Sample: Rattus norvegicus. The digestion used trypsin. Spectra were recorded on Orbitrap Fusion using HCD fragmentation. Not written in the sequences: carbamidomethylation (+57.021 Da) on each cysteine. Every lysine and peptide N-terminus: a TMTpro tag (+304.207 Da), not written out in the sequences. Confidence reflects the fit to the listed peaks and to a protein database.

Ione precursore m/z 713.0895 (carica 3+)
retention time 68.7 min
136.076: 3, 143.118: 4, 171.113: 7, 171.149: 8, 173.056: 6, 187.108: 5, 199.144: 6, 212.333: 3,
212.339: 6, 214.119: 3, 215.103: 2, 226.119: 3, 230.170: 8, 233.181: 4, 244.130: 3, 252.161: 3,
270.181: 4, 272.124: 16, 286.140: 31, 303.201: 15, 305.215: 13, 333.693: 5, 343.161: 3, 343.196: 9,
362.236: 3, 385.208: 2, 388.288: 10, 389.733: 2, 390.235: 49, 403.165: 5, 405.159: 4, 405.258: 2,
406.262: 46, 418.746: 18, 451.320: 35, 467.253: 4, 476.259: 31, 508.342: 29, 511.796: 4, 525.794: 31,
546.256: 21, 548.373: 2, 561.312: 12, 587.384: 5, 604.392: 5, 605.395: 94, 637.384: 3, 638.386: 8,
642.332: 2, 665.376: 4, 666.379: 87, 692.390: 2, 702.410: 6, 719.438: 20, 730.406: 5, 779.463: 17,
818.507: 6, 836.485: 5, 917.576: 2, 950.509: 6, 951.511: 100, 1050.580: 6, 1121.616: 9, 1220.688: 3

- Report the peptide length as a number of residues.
  15 amino acid residues.

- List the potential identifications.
  #1 TPYLGDVAVVVNPGK (secure, 99%)

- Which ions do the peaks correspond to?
  y1 (451.320); y2 (508.342); y3 (605.395); y3^2 (303.201); y4 (719.438); y5 (818.507); y6 (917.576); b1 (406.262); b3 (666.379); b4 (779.463); b5 (836.485); b6 (951.511); b7 (1050.580); b8 (1121.616); b9 (1220.688); y3-H2O (587.384); y4-NH3 (702.410); a3 (638.386); LG-CO internal (143.118); LG internal (171.113); VV-CO internal (171.149); GD internal (173.056); DV-CO internal (187.108); VV internal (199.144); VN internal (214.119); DV internal (215.103); VAV internal (270.181); GDV internal (272.124); LGD internal (286.140); GDVA internal (343.161); LGDV internal (385.208); PYLGD internal (546.256); immonium Y (136.076); whole tag (305.215)

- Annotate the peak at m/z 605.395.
  At m/z 605.395 the ion is y3, which denotes the last 3 residues (PGK), charge 1+.

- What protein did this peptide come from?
  Dihydropyrimidinase-related protein 5 (Dpysl5, Q9JHU0), residues 490 to 504.